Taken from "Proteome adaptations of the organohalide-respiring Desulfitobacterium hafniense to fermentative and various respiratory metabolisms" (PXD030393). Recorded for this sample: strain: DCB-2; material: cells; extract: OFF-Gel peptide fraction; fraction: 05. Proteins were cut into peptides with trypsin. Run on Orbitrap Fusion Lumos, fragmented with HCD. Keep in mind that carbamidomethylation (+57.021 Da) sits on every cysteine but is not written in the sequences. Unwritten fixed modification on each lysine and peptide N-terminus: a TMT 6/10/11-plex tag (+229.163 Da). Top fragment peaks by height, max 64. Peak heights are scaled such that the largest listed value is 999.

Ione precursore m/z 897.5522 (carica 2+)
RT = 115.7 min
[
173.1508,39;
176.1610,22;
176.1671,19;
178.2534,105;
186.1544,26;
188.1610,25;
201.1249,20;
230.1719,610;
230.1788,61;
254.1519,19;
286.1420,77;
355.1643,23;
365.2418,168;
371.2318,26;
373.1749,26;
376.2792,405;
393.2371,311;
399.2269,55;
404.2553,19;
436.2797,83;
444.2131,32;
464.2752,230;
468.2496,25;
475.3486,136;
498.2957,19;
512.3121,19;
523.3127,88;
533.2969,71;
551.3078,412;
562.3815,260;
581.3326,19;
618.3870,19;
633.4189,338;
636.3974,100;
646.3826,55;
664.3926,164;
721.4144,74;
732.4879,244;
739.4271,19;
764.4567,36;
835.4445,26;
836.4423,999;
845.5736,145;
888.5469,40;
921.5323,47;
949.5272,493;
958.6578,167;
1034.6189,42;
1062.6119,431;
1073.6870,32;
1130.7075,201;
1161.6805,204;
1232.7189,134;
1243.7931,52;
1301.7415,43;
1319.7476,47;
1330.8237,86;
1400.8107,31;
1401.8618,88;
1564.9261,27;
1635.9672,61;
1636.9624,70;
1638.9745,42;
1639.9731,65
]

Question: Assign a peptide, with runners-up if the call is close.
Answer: YASIGDIIVASVK
Estimated probability: 0.99
Other possibilities: none close

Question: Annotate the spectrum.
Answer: int(SI) 201.1249; intact tag 230.1719; int(IGD) 286.1420; a1 365.2418; int(IVAS) 371.2318; int(SIGD) 373.1749; y1 376.2792; b1 393.2371; int(IGDI) 399.2269; a2 436.2797; b2 464.2752; y2 475.3486; a3 523.3127; b3-H2O 533.2969; b3 551.3078; y3 562.3815; y4 633.4189; a4 636.3974; b4-H2O 646.3826; b4 664.3926; b5 721.4144; y5 732.4879; b6 836.4423; y6 845.5736; p-H2O++ 888.5469; a7 921.5323; b7 949.5272; y7 958.6578; a8 1034.6189; b8 1062.6119; y8 1073.6870; y9 1130.7075; b9 1161.6805; b10 1232.7189; y10 1243.7931; b11-H2O 1301.7415; b11 1319.7476; y11 1330.8237; b12-H2O 1400.8107; y12 1401.8618